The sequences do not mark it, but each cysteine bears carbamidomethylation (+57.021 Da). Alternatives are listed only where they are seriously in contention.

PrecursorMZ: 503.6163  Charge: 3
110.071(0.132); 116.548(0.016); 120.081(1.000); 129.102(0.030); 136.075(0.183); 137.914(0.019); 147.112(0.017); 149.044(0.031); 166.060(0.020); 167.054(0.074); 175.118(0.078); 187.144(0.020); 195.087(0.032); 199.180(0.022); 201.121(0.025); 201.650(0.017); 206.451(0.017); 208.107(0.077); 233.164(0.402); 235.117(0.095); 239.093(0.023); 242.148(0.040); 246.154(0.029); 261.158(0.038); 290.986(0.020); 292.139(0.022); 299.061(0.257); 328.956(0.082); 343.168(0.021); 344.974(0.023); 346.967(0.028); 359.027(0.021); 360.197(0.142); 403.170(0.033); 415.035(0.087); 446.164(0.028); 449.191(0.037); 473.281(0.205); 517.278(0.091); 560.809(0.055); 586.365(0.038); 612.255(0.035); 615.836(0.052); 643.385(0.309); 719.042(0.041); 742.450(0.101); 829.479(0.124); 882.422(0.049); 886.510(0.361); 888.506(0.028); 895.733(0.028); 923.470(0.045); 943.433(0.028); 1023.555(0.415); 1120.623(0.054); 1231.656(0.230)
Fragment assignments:
175.12: y1 +R
246.15: y2 +A
360.20: y3 +N
473.28: y4 +L
586.37: y5 +L
643.39: y6 +G
742.45: y7 +V
829.48: y8 +S
886.51: y9 +G
1023.56: y10 +H
1120.62: y11 +P
560.81: y11++
261.16: b2 +FL
923.47: b9
343.17: y3-NH3
1231.66: y12-NH3
615.84: y12-H2O++
233.16: a2
195.09: HG internal
235.12: PH internal
242.15: LQ internal
292.14: PHG internal
110.07: H immonium
120.08: F immonium
Interpretation: FLQPHGSVGLLNAR
Certainty: 99%
Other contenders: none found
Modified residues: none
Theoretical neutral mass: 1507.8259 Da
Share of listed intensity explained: 73%
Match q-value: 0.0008
Source protein: DoxX family protein (GSPATT00006301001, A0C4T5)
Measured neutral mass: 1507.827 Da
Residues the ladder does not order: F1-L2

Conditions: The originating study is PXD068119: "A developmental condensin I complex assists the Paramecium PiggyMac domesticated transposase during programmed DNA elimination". The sample comes from Paramecium tetraurelia. Proximity-labelled proteins separated in gel; plugs destained, reduced (DTT), alkylated (IAA), trypsin digested, ZipTip desalted; nano-LC C18 98-min gradient on Q Exactive Plus, positive mode, Top20 HCD DDA. Cleaved with trypsin.